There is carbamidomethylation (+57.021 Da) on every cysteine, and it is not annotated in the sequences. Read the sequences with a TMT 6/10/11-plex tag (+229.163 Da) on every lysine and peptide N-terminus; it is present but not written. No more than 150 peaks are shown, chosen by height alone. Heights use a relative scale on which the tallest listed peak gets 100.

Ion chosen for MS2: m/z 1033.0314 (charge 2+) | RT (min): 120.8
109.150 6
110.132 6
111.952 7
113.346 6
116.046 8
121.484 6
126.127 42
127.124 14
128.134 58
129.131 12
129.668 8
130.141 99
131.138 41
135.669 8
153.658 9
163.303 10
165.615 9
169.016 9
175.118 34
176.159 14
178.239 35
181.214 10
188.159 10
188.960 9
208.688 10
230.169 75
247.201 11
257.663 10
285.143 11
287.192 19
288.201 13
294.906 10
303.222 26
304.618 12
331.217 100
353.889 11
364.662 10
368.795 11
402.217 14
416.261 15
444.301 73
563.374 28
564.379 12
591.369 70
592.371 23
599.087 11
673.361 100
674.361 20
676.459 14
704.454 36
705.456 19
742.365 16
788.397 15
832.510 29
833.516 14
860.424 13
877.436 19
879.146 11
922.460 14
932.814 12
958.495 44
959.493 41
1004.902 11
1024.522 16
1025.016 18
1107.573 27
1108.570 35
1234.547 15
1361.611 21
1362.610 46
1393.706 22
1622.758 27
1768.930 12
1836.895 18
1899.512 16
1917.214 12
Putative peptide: TLFIQCDVADQEQLR
Est. probability: 99%
Modifications: only the fixed ones | Molecular formula: C86[13C]4H146N23[15N]O29S | Monoisotopic mass: 2064.0513 Da | Precursor mass error: -1.5 ppm | Taxon: Felis catus | Precursor neutral mass: 2064.048 Da
Explained peaks: reporter at 126.13, reporter at 127.12, reporter at 128.13, reporter at 129.13, reporter at 130.14, reporter at 131.14, y(1) at 175.12, intact tag at 230.17, y(2) at 288.20, a(1) at 303.22, b(1) at 331.22, y(3) at 416.26, b(2) at 444.30, a(3) at 563.37, a(3) M+1 at 564.38, b(3) at 591.37, b(3) M+1 at 592.37, y(5) at 673.36, y(5) M+1 at 674.36, a(4) at 676.46, b(4) at 704.45, b(4) M+1 at 705.46, b(5) at 832.51, b(5) M+1 at 833.52, y(8) at 958.50, y(8) M+1 at 959.49, prec-17^2+ at 1024.52, prec-17^2+ M+1 at 1025.02, b(7) at 1107.57, b(7) M+1 at 1108.57, y(11) at 1361.61

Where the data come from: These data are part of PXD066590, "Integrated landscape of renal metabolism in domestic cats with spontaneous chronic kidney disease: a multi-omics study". The sample originates from Felis catus. Experimental condition: material: kidney cortex. Peptides were generated by digestion with trypsin. Instrument: Orbitrap Fusion Lumos.